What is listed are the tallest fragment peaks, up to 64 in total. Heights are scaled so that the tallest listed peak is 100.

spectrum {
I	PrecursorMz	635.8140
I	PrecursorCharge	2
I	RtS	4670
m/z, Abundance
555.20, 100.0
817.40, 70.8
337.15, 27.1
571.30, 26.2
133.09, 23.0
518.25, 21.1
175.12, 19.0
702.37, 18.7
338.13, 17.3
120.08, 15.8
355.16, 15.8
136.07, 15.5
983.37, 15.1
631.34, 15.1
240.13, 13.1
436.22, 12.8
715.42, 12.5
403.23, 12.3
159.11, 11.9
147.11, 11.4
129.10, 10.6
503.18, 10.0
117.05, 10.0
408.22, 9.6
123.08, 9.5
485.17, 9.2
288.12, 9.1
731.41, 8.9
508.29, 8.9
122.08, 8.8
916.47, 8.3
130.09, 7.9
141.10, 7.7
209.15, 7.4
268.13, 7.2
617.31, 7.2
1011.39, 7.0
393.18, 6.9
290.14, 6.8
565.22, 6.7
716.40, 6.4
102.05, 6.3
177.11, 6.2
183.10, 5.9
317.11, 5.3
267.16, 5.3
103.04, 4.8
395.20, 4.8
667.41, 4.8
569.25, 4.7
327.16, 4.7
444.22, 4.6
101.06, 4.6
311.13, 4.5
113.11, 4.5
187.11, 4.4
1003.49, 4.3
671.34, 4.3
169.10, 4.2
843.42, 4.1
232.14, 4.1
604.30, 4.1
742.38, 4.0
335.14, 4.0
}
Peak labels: y1 +R = 175.12 | y2 +D = 290.14 | y3 +I = 403.23 | y4 +D = 518.25 | y5 +I = 631.34 | y6 +A = 702.37 | y7 +D = 817.40 | y8 +V = 916.47 | y9 +S = 1003.49 | b3 +[-17.0265]-QGV = 268.13 | b4 +S = 355.16 | b6 +VD = 569.25 | b4-H2O = 337.15 | b4-NH3 = 338.13 | b5-H2O = 436.22 | a3 = 240.13 | a4 = 327.16
Interpretation: [-17.0265]-QGVSVDAIDIDR
Est. probability: 0.90
Modifications: cyclisation to pyroglutamate on the N-terminus
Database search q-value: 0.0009
Neutral mass: 1269.613 Da

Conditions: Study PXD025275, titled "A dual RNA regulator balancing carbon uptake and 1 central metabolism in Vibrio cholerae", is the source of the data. The sample under study is from Vibrio cholerae O1 biovar El Tor str. N16961. The sample: material: cell lysate immunoprecipitate; genotype: wild type with empty vector control; treatment: anti-FLAG pull-down; medium: LB; time: mid-log phase. Proteolysis: trypsin. Which instrument and fragmentation? Q Exactive Plus and HCD.